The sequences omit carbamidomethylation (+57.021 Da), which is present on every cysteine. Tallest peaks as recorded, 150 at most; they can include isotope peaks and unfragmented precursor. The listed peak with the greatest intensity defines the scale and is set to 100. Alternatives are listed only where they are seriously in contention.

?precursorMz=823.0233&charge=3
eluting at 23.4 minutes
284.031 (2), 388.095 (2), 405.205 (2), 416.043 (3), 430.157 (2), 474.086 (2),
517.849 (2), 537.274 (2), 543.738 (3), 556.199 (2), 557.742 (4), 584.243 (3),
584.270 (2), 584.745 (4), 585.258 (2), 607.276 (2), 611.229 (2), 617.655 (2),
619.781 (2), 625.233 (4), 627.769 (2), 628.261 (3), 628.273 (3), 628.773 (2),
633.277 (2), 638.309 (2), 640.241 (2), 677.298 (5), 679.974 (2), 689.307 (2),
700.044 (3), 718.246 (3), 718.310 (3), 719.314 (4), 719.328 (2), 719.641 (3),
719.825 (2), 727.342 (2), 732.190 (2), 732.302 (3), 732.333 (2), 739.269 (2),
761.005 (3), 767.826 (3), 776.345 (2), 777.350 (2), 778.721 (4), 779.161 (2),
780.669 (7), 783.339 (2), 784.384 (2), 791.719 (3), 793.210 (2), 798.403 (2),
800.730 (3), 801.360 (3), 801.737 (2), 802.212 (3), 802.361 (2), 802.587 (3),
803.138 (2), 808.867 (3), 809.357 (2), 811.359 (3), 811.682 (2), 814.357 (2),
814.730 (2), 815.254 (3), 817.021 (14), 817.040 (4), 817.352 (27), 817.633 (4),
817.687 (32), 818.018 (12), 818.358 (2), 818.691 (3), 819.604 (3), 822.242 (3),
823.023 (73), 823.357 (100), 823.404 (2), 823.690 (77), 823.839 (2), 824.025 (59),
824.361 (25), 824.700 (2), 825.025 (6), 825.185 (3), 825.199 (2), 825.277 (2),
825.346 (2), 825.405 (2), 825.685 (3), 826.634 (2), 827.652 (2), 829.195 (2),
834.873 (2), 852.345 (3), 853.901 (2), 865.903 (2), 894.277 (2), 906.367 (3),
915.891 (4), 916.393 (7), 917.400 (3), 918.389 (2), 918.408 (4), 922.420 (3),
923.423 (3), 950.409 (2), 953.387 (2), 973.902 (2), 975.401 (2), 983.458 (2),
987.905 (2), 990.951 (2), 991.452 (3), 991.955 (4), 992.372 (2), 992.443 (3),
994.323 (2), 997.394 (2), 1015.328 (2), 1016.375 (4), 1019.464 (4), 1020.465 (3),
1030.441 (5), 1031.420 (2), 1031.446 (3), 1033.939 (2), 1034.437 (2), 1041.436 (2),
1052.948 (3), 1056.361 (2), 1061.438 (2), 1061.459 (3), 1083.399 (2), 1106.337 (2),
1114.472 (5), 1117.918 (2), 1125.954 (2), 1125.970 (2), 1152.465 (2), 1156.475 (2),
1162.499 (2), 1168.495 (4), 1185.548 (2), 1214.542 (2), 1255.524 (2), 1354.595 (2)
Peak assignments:
430.157: b4+
556.199: NDYY internal
557.742: b10++
584.243: y10++
584.745: y10++ M+1
607.276: b11++
627.769: y11++
628.273: y11++ M+1
628.773: y11++ M+2
638.309: y6+
677.298: y12++
718.310: y13-NH3++
719.328: b13++
719.825: b13++ M+1
739.269: b7+
761.005: y20+++
767.826: b14-NH3++
776.345: b14++
801.360: y7+
802.361: y7+ M+1
817.021: prec-H2O+++
817.352: prec-NH3+++
817.687: prec-NH3+++ M+1
818.018: prec-NH3+++ M+2
818.358: prec-NH3+++ M+3
823.023: prec+++
823.357: prec+++ M+1
823.690: prec+++ M+2
824.025: prec+++ M+3
825.346: b15-NH3++
852.345: b8+
906.367: b16-H2O++
916.393: y8+
917.400: y8+ M+1
922.420: y16++
987.905: b17-H2O++
990.951: y17++
991.452: y17++ M+1
991.955: y17++ M+2
997.394: b9-H2O+
1019.464: y18++
1030.441: y9+
1031.446: y9+ M+1
1114.472: b10+
1152.465: b21-NH3++
Sequence: EGNEGHDLYVVSHNDYYAGEAK
Confidence: 0.90
Modified residues: none
Calculated monoisotopic mass: 2466.0724 Da
Precursor error: -9.9 ppm
Explained intensity: 64%
Bond coverage: 13 of 21
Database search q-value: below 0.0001

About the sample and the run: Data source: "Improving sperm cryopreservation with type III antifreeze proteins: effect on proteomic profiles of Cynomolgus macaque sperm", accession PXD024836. Conditions of this sample: organism: Macaca fascicularis; material: sperm. Proteolysis was carried out with trypsin. The data come from timsTOF Pro.